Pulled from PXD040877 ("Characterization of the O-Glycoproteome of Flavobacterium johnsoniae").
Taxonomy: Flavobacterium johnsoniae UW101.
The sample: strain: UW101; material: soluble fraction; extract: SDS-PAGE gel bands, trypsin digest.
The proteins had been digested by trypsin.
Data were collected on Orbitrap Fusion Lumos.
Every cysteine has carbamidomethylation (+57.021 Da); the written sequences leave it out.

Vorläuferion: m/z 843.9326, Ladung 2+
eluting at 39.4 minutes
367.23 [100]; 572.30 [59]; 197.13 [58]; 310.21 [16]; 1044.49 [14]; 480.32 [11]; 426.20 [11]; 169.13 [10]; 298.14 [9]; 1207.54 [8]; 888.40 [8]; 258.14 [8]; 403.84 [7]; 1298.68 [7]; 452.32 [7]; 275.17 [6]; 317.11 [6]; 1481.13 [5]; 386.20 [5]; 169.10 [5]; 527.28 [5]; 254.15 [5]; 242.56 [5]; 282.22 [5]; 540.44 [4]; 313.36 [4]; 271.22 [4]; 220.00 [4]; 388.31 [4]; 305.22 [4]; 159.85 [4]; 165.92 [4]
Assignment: [Delta:H(2)C(2)]-LGIGLYGVSNDPAEQK
Reliability: 0.90
Matched intensity: 82%
Backbone bonds with an ion: 8 of 15
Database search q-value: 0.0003
Order not fixed by the main ion series: L1-G2, G7-V8, S9-D11, P12-E14, Q15-K16
Matched peaks: b4 (367.23), y5 (572.30), b2 (197.13), b3 (310.21), y10 (1044.49), b5 (480.32), PAEQ internal (426.20), a2 (169.13), PAE internal (298.14), y8 (888.40), y2-17 (258.14), a5 (452.32), y2 (275.17), SND internal (317.11), y3-18 (386.20), PA internal (169.10), a3 (282.22)